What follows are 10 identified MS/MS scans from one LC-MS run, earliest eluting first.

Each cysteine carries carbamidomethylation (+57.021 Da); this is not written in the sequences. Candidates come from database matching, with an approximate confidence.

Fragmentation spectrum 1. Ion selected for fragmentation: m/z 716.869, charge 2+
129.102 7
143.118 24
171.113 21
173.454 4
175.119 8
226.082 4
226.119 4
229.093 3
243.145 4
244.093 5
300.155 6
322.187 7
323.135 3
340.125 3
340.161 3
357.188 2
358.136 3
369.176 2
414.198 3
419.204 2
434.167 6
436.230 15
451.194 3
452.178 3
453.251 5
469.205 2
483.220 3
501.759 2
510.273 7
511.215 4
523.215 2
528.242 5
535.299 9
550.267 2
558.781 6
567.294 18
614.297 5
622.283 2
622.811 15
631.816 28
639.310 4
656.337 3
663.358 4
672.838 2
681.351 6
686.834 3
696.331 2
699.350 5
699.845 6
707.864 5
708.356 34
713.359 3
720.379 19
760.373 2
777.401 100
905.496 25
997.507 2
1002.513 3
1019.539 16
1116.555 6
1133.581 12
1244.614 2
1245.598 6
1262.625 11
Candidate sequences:
1. AVENNKGGQVNFR: 0.99
Cleavages seen: 12 of 12 | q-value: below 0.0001 | Stretches of unproven order: none
Peak identities: 143.118 a2; 171.113 b2; 175.119 y1; 226.082 internal EN-H2O; 229.093 internal NN; 243.145 internal NK; 244.093 internal EN; 300.155 b3; 322.187 y2; 340.125 internal ENN-H2O; 357.188 internal NNK; 358.136 internal ENN; 414.198 b4; 419.204 y3-NH3; 436.230 y3; 453.251 y8++; 501.759 y9-NH3++; 510.273 y9++; 511.215 b5-NH3; 528.242 b5; 535.299 y4; 558.781 y10-NH3++; 567.294 y10++; 622.811 y11-H2O++; 631.816 y11++; 639.310 b6-NH3; 656.337 b6; 663.358 y5; 672.838 y12-NH3++; 681.351 y12++; 696.331 b7-NH3; 707.864 prec-H2O++; 708.356 prec-NH3++; 713.359 b7; 720.379 y6; 760.373 y7-NH3; 777.401 y7; 905.496 y8; 997.507 b10; 1002.513 y9-NH3; 1019.539 y9; 1116.555 y10-NH3; 1133.581 y10; 1244.614 y11-H2O; 1245.598 y11-NH3; 1262.625 y11

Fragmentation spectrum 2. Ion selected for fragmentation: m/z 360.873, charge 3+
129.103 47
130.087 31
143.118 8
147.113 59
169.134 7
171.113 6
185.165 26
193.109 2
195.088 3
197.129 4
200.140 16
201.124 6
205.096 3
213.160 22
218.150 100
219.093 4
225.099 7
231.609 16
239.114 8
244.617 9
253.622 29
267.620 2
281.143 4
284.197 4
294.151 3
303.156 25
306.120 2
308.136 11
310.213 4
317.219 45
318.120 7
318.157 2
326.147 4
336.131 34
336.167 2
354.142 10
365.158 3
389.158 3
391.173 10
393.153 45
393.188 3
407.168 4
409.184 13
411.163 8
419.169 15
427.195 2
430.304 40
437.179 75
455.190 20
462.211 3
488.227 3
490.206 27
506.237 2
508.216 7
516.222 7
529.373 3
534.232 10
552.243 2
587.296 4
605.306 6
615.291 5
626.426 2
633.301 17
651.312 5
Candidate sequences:
1. ESHTPVLVAK: 0.99
Cleavages seen: 7 of 9 | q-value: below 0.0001 | Stretches of unproven order: E1-H3
Peak identities: 129.103 y1-H2O; 130.087 y1-NH3; 143.118 internal VA-CO; 147.113 y1; 169.134 internal PV-CO; 171.113 internal VA; 185.165 internal VL-CO; 197.129 internal PV; 200.140 y2-H2O; 201.124 y2-NH3; 213.160 internal VL; 218.150 y2; 219.093 b4-H2O++; 225.099 internal SH; 239.114 internal HT; 267.620 b5-H2O++; 284.197 internal LVA; 310.213 internal PVL; 317.219 y3; 318.157 internal HTP-H2O; 326.147 a3; 336.131 b3-H2O; 336.167 internal HTP; 354.142 b3; 427.195 a4; 430.304 y4; 437.179 b4-H2O; 455.190 b4; 529.373 y5; 534.232 b5-H2O; 552.243 b5; 626.426 y6; 633.301 b6-H2O; 651.312 b6

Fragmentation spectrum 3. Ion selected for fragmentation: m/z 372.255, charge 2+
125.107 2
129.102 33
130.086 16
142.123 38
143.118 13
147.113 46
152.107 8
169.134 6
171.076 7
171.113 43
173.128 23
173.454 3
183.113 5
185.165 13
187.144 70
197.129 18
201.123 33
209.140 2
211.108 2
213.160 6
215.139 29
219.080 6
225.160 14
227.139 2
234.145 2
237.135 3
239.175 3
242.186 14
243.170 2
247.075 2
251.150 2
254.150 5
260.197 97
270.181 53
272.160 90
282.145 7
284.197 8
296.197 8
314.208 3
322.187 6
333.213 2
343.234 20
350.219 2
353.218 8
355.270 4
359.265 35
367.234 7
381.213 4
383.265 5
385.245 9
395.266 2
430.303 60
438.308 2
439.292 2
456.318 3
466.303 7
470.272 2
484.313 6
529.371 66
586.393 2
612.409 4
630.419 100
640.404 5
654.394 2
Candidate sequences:
1. ITVAVLK: 0.99
Cleavages seen: 6 of 6 | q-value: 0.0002 | Stretches of unproven order: none
Peak identities: 129.102 y1-H2O; 130.086 y1-NH3; 143.118 internal VA-CO; 147.113 y1; 171.113 internal VA; 173.128 internal TV-CO; 183.113 internal TV-H2O; 185.165 internal VL-CO; 187.144 a2; 197.129 b2-H2O; 201.123 internal TV; 213.160 internal VL; 215.139 b2; 242.186 y2-H2O; 243.170 y2-NH3; 254.150 internal TVA-H2O; 260.197 y2; 270.181 internal VAV; 272.160 internal TVA; 284.197 internal AVL; 296.197 b3-H2O; 314.208 b3; 359.265 y3; 367.234 b4-H2O; 383.265 internal VAVL; 385.245 b4; 430.303 y4; 456.318 a5; 466.303 b5-H2O; 484.313 b5; 529.371 y5; 612.409 y6-H2O; 630.419 y6

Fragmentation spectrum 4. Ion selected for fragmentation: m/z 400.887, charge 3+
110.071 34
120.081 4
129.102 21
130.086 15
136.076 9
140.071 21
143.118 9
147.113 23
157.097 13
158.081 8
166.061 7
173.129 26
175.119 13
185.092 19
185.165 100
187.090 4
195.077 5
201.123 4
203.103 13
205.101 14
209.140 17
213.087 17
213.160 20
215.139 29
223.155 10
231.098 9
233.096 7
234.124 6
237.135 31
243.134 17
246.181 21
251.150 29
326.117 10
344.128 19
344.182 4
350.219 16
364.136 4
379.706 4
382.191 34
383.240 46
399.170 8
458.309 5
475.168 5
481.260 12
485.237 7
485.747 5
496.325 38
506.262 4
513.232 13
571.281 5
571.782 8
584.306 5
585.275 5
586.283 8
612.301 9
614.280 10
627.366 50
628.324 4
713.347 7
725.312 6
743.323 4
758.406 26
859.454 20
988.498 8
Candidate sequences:
1. VIETMMLHVK: 0.99
Cleavages seen: 8 of 9 | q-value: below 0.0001 | Stretches of unproven order: V1-I2
Peak identities: 110.071 imm(H); 129.102 y1-H2O; 130.086 y1-NH3; 147.113 y1; 185.165 a2; 203.103 internal ET-CO; 205.101 internal TM-CO; 209.140 internal HV-CO; 213.087 internal ET-H2O; 213.160 b2; 215.139 internal IE-CO; 223.155 internal LH-CO; 231.098 internal ET; 233.096 internal TM; 237.135 internal HV; 243.134 internal IE; 246.181 y2; 251.150 internal LH; 344.182 internal IET; 350.219 internal LHV; 364.136 internal TMM; 379.706 y6++; 382.191 internal MLH; 383.240 y3; 481.260 internal MLHV; 485.747 y8-H2O++; 496.325 y4; 513.232 internal MMLH; 627.366 y5; 758.406 y6; 859.454 y7; 988.498 y8

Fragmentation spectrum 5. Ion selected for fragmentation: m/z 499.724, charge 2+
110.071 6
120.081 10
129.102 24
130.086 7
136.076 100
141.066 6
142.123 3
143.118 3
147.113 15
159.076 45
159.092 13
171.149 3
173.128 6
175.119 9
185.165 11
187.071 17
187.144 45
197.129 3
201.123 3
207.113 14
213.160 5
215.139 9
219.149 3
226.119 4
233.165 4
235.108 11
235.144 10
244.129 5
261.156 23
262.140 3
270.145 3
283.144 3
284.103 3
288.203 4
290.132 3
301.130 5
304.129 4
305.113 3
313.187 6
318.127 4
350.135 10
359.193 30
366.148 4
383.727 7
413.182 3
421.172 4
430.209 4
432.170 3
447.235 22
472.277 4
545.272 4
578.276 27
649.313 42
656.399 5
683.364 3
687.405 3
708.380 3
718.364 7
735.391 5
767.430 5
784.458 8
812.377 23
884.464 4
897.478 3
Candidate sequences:
1. DAYAMWNK: 0.99
Cleavages seen: 6 of 7 | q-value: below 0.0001 | Stretches of unproven order: D1-A2
Peak identities: 129.102 y1-H2O; 130.086 y1-NH3; 136.076 imm(Y); 147.113 y1; 159.076 a2; 159.092 imm(W); 187.071 b2; 207.113 internal AY-CO; 235.108 internal AY; 244.129 y2-NH3; 261.156 y2; 290.132 internal MW-CO; 301.130 internal WN; 318.127 internal MW; 350.135 b3; 366.148 internal YAM; 421.172 b4; 430.209 y3-NH3; 432.170 internal MWN; 447.235 y3; 578.276 y4; 649.313 y5; 812.377 y6

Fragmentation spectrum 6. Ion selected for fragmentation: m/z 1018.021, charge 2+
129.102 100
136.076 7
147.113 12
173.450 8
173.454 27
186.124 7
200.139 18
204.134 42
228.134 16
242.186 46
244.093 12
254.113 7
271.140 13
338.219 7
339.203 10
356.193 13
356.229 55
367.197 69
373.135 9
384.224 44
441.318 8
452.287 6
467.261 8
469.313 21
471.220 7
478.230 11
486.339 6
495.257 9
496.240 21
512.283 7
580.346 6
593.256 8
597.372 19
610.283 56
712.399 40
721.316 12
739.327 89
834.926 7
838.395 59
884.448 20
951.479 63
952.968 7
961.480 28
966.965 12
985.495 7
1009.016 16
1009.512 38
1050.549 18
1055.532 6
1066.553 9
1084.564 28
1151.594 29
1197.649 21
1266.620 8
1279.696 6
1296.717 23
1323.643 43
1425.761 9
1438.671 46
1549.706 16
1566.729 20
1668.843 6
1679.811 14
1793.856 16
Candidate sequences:
1. IKNLQDGDTVLVENEYGK: 0.99
Cleavages seen: 17 of 17 | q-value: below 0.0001 | Stretches of unproven order: none
Peak identities: 129.102 y1-H2O; 136.076 imm(Y); 147.113 y1; 186.124 y2-H2O; 200.139 internal NL-CO; 204.134 y2; 228.134 internal NL; 242.186 b2; 244.093 internal QD; 338.219 b3-H2O; 339.203 b3-NH3; 356.193 internal NLQ; 356.229 b3; 367.197 y3; 373.135 internal ENE; 441.318 a4; 452.287 b4-NH3; 469.313 b4; 471.220 internal NLQD; 478.230 y4-H2O; 496.240 y4; 580.346 b5-NH3; 593.256 y5-NH3; 597.372 b5; 610.283 y5; 712.399 b6; 721.316 y6-H2O; 739.327 y6; 834.926 b15++; 838.395 y7; 884.448 b8; 951.479 y8; 952.968 y17-NH3++; 961.480 y17++; 985.495 b9; 1009.016 prec-H2O++; 1009.512 prec-NH3++; 1050.549 y9; 1066.553 b10-H2O; 1084.564 b10; 1151.594 y10; 1197.649 b11; 1266.620 y11; 1279.696 b12-NH3; 1296.717 b12; 1323.643 y12; 1425.761 b13; 1438.671 y13; 1549.706 y14-NH3; 1566.729 y14; 1668.843 b15; 1679.811 y15; 1793.856 y16

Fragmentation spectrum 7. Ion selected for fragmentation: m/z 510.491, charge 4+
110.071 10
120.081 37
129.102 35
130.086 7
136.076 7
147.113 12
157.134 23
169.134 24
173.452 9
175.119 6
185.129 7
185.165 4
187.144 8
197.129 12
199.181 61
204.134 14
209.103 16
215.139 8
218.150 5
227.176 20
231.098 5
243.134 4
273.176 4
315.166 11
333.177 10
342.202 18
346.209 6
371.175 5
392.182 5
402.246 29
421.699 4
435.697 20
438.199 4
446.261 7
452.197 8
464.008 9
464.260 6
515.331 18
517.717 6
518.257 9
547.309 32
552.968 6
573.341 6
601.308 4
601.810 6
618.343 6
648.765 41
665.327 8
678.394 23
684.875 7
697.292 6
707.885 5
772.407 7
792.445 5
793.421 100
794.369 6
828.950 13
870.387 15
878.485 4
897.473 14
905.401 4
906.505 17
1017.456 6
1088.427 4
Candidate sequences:
1. AHQENWHMFDPVTLEGK: 0.99
Cleavages seen: 10 of 16 | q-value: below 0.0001 | Stretches of unproven order: A1-H2, Q3-H7, F9-D10
Peak identities: 110.071 imm(H); 120.081 imm(F); 129.102 y1-H2O; 130.086 y1-NH3; 147.113 y1; 204.134 y2; 209.103 b2; 315.166 y3-H2O; 333.177 y3; 446.261 y4; 452.197 b7++; 517.717 b8++; 547.309 y5; 648.765 b10++; 697.292 b11++

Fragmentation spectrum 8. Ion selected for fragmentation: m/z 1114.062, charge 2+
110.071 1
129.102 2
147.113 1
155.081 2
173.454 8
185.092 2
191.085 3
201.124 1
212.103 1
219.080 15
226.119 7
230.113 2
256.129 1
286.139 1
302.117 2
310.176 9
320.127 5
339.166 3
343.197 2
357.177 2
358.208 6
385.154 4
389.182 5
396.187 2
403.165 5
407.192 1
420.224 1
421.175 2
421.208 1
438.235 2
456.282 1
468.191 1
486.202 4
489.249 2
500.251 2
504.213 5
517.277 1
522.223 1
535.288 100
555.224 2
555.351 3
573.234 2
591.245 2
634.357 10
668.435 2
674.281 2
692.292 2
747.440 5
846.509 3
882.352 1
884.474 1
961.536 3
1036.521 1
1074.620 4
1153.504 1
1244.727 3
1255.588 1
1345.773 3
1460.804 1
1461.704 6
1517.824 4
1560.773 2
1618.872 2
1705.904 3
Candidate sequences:
1. M[Oxidation]ATTTSTGDTGLLDVLVPQYK: 0.99
Cleavages seen: 18 of 20 | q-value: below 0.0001 | Stretches of unproven order: M1-A2, G11-L12
Peak identities: 129.102 y1-H2O; 147.113 y1; 155.081 b2-CH4SO; 191.085 a2; 219.080 b2; 226.119 internal PQ; 256.129 b3-CH4SO; 302.117 b3-H2O; 310.176 y2; 320.127 b3; 357.177 b4-CH4SO; 389.182 internal PQY; 403.165 b4-H2O; 420.224 y3-H2O; 421.175 b4; 421.208 y3-NH3; 438.235 y3; 504.213 b5-H2O; 517.277 y4-H2O; 522.223 b5; 535.288 y4; 591.245 b6-H2O; 634.357 y5; 692.292 b7-H2O; 747.440 y6; 846.509 y7; 882.352 b9; 961.536 y8; 1074.620 y9; 1153.504 b12; 1244.727 y11; 1345.773 y12; 1460.804 y13; 1517.824 y14; 1618.872 y15; 1705.904 y16

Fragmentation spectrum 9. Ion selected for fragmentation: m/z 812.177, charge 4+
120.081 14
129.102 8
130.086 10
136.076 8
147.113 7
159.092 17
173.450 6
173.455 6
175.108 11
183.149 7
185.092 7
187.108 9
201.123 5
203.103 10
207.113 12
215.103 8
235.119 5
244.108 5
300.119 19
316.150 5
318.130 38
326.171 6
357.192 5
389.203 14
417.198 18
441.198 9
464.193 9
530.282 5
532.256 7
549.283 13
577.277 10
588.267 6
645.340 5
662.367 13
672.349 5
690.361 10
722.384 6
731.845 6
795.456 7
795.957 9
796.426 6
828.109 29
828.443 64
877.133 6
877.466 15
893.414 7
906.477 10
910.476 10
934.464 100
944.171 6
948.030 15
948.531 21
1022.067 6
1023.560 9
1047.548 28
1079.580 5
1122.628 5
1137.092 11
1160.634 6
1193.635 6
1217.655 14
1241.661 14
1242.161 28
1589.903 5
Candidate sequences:
1. TTDVLSFPIDDFPHAPLGSIVINHELAAQK: 0.90
Cleavages seen: 13 of 29 | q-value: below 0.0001 | Stretches of unproven order: P8-F12, P13-A15, P16-I20, H24-Q29
Peak identities: 120.081 imm(F); 129.102 y1-H2O; 130.086 y1-NH3; 147.113 y1; 175.108 a2; 185.092 b2-H2O; 203.103 b2; 300.119 b3-H2O; 316.150 internal TDV; 318.130 b3; 326.171 internal PID; 389.203 a4; 417.198 b4; 441.198 internal PIDD; 530.282 b5; 588.267 internal PIDDF; 795.456 y15++; 795.957 y15++ isotope; 796.426 y7; 828.109 y23+++; 828.443 y23+++ isotope; 877.133 y24+++; 877.466 y24+++ isotope; 910.476 y8; 948.030 y18++; 948.531 y18++ isotope; 1023.560 y9; 1122.628 y10; 1241.661 y23++; 1242.161 y23++ isotope; 1589.903 y15

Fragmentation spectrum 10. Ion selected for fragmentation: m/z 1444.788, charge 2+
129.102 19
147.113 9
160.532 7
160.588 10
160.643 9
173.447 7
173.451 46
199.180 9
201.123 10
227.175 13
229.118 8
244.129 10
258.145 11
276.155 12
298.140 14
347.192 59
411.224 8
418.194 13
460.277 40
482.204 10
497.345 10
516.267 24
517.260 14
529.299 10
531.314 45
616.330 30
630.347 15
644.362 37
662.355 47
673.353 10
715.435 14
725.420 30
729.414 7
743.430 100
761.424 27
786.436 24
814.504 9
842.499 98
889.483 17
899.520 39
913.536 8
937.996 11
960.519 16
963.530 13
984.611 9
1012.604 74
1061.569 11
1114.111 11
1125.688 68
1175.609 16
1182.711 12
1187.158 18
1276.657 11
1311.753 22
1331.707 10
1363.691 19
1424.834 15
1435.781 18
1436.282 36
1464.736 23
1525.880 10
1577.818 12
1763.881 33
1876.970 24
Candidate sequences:
1. LISSDKVVGIIGELTSTNTAQVMAIAEK: 0.99
Cleavages seen: 24 of 27 | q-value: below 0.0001 | Stretches of unproven order: S3-D5
Peak identities: 129.102 y1-H2O; 147.113 y1; 199.180 a2; 201.123 internal IS; 227.175 b2; 244.129 internal DK; 258.145 y2-H2O; 276.155 y2; 347.192 y3; 418.194 internal SSDK; 460.277 y4; 516.267 b5; 531.314 y5; 644.362 b6; 662.355 y6; 715.435 a7; 725.420 b7-H2O; 743.430 b7; 761.424 y7; 814.504 a8; 842.499 b8; 889.483 y8; 899.520 b9; 960.519 y9; 984.611 a10; 1012.604 b10; 1061.569 y10; 1114.111 b22++; 1125.688 b11; 1175.609 y11; 1182.711 b12; 1187.158 y23++; 1276.657 y12; 1311.753 b13; 1331.707 y26++; 1363.691 y13; 1424.834 b14; 1435.781 prec-H2O++; 1436.282 prec-NH3++; 1464.736 y14; 1525.880 b15; 1577.818 y15; 1763.881 y17; 1876.970 y18

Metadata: Organisms in this study: Sulfurospirillum multivorans and Sulfurospirillum cavolei NBRC 109482. Sample details: material: cells; extract: crude extract, short SDS gel cleanup. Cleaved with trypsin. The measurements used Orbitrap Fusion as the mass spectrometer and HCD for fragmentation.